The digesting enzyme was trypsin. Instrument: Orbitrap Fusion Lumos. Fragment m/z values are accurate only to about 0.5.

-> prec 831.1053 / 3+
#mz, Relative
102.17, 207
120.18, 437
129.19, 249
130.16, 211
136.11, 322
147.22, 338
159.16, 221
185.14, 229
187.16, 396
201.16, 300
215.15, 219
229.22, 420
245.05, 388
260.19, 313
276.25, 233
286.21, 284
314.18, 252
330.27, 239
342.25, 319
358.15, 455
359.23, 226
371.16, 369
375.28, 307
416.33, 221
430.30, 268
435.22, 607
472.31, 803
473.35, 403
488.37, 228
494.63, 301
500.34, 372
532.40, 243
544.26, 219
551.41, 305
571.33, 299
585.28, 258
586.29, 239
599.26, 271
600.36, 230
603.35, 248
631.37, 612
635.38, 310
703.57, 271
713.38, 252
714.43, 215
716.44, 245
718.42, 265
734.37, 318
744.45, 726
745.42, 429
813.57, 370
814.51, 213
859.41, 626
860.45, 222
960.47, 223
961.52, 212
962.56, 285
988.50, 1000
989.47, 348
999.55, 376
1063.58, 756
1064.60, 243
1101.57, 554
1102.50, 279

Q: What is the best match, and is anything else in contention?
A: RYDPVIDELLDVTDLVM(+15.99)LDLK
Conf.: firm
Also possible: nothing close

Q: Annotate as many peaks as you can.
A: 129.19 [a1 or y1-H2O]; 136.11 [Y immonium]; 147.22 [y1]; 260.19 [y2]; 375.28 [y3]; 430.30 [b7^2]; 435.22 [b3]; 488.37 [y4]; 532.40 [y9^2 or b4]; 551.41 [b9^2]; 603.35 [a5]; 631.37 [b5]; 635.38 [y5]; 716.44 [y6-H2O or a6]; 734.37 [y6]; 744.45 [b6]; 745.42 [b6 iso1]; 859.41 [b7]; 860.45 [b7 iso1]; 960.47 [a8]; 962.56 [y8]; 988.50 [b8]; 989.47 [b8 iso1]; 1063.58 [y9]; 1064.60 [y9 iso1]; 1101.57 [b9]; 1102.50 [b9 iso1]